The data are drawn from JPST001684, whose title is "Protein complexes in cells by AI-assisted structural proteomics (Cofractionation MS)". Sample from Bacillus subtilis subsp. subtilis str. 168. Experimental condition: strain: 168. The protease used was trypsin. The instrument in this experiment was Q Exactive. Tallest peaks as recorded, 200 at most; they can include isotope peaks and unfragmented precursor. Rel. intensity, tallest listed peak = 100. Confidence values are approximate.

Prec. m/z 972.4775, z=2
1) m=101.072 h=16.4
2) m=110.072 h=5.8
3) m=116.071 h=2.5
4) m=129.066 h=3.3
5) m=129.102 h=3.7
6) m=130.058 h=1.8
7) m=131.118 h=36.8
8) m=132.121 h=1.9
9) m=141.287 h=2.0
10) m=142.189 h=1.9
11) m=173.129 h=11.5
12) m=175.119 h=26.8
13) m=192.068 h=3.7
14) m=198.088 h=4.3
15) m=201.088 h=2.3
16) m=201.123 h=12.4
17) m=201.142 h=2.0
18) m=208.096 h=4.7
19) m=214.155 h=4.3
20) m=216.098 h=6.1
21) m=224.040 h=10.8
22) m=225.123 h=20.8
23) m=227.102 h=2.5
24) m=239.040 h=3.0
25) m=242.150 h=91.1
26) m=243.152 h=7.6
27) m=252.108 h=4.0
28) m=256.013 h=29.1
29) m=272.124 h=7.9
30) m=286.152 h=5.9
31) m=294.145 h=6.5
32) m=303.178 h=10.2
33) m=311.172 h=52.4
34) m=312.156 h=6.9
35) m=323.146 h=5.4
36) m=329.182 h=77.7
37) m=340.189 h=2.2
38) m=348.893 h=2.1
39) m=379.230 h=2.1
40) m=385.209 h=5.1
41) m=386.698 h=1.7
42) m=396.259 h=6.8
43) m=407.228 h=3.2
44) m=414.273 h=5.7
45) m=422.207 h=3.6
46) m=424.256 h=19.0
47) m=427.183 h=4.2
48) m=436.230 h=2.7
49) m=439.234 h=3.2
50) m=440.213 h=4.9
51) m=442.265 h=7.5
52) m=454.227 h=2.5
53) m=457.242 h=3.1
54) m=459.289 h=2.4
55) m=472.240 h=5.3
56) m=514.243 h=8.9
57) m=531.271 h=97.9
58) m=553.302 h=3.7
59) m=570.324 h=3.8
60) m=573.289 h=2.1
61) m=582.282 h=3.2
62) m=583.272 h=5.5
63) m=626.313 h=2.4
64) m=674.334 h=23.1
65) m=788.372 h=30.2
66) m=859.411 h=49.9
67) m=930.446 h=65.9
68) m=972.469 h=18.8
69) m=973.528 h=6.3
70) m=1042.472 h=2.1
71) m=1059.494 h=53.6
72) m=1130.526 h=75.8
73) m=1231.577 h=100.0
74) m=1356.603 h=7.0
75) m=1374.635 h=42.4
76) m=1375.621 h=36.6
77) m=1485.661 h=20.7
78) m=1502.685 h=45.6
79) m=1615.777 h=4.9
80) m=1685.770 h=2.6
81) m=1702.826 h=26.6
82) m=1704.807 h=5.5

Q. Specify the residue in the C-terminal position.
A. Residue: arginine (R).

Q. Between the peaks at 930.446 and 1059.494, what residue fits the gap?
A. Observed difference: 129.048. Matching residue: glutamate (E). Residue mass: 129.043.

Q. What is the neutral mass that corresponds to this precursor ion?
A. 1942.940 Da, calculated as (m/z − 1.00728) × 2.

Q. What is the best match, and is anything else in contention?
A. {"LQSLQE[+14.0157]TAEAANE[+14.0157]PMQR": "fairly high, 90%"}

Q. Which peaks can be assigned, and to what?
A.
1231.577,y11
531.271,y4
242.150,b2
329.182,b3
1130.526,y10
930.446,y8
1059.494,y9
311.172,b3-H2O
859.411,y7
1502.685,y13
1374.635,y12
788.372,y6
175.119,y1
674.334,y5
225.123,b2-NH3
1485.661,y13-NH3
424.256,b4-H2O
101.072,Imm-Q
201.123,SL internal
173.129,SL-CO internal
303.178,y2
514.243,y4-NH3
272.124,QE[+14.0157] internal
243.152,b2 13C
442.265,b4
312.156,b3-NH3
216.098,QS internal
286.152,y2-NH3
414.273,a4
472.240,SLQE[+14.0157] internal
385.209,LQE[+14.0157] internal
1615.777,y14
198.088,QS-H2O internal
214.155,a2
570.324,b5
553.302,b5-NH3
457.242,QSLQ internal
1685.770,y15-NH3
201.088,AE internal
1042.472,y9-NH3

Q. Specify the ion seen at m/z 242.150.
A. m/z: 242.150 | Ion: b2 | Description: the first 2 residues (LQ), charge 1+

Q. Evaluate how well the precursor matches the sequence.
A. Using the theoretical m/z of 972.4782, one obtains an error of -0.7 ppm.